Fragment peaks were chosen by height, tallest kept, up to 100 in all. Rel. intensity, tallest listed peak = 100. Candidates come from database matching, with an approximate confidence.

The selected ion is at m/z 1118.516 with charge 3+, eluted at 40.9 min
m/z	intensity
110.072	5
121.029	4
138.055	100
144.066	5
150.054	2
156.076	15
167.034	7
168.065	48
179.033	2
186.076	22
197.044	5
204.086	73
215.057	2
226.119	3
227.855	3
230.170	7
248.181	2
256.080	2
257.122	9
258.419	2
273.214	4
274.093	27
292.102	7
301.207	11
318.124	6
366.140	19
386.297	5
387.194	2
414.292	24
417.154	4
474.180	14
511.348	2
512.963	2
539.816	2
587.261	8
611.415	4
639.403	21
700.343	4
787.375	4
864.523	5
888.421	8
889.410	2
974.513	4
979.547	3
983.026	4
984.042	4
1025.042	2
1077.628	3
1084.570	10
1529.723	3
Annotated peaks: {"oxonium HexNAc fragment": 138.055, "oxonium HexNAc": 204.086, "oxonium HexNAc-2H2O": 168.065, "oxonium NeuAc-H2O": 274.093, "b2": 414.292, "oxonium HexNAc-H2O": 186.076, "b4": 639.403, "oxonium HexHexNAc": 366.140, "y1": 156.076, "y4": 474.180, "b1": 301.207, "Y1(2+)": 1084.570, "y2": 257.122, "y8": 888.421, "y5": 587.261, "tag ion": 230.170, "oxonium NeuAc": 292.102, "a2": 386.297, "H immonium": 110.072, "b6": 864.523, "oxonium HexNAc fragment": 144.066, "a1": 273.214, "Y0(2+)": 983.026, "y7": 787.375, "y3": 417.154, "y6": 700.343, "internal PQ": 226.119, "b8": 1077.628, "b3": 511.348}
Peptide matches:
- [+229.1629]-ALPQPQN[+1386.4920]VTSLLGC[+57.0215]TH picked at isotope +2 (probable, 90%)
Calculated mass: 3350.5272 Da; Intensity explained: 88%; Backbone bonds with an ion: 13 of 15; Source protein: Hemopexin (HPX, P02790); Protein positions: 447-462; Stretches of unproven order: P5-Q6, N7-V8

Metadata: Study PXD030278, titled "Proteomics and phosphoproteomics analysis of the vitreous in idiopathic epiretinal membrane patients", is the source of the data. The sample analysed here came from Homo sapiens. Conditions of this sample: material: vitreous humor. Proteolytic enzyme: trypsin. The peptide ions were fragmented by HCD; the mass spectrometer was Orbitrap Exploris 480.